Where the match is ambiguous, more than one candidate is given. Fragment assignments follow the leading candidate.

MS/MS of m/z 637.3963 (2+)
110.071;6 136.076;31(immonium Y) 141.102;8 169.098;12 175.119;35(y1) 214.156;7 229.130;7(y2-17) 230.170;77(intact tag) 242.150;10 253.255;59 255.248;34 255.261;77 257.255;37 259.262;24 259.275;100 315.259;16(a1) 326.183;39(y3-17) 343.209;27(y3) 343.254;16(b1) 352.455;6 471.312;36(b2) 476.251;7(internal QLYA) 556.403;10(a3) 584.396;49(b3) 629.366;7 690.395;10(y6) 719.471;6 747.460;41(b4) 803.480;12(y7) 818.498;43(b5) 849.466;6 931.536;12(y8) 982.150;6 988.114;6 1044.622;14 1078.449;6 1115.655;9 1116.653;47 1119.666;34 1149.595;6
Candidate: (tmt)-LQLYAIPAR 99%
Modified residues: a TMT 6/10/11-plex tag on the N-terminus | Molecular formula: C57[13C]4H101N14[15N]O14 | Error: +1.8 ppm | Protein: Transglutaminase-like domain-containing protein (MGAL_10B086807, A0A8B6H439) | Measured neutral mass: 1272.778 Da

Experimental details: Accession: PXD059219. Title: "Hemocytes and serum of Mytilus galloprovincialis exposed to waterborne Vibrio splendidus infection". The origin of the sample is Mytilus galloprovincialis. Sample conditions: run type: fraction series; material: hemocytes; tmt mix: 5 control and 5 Vibrio splendidus infected pools; fraction: high pH fraction 7. Enzyme used for proteolysis: trypsin. MS instrument: LTQ Orbitrap Elite.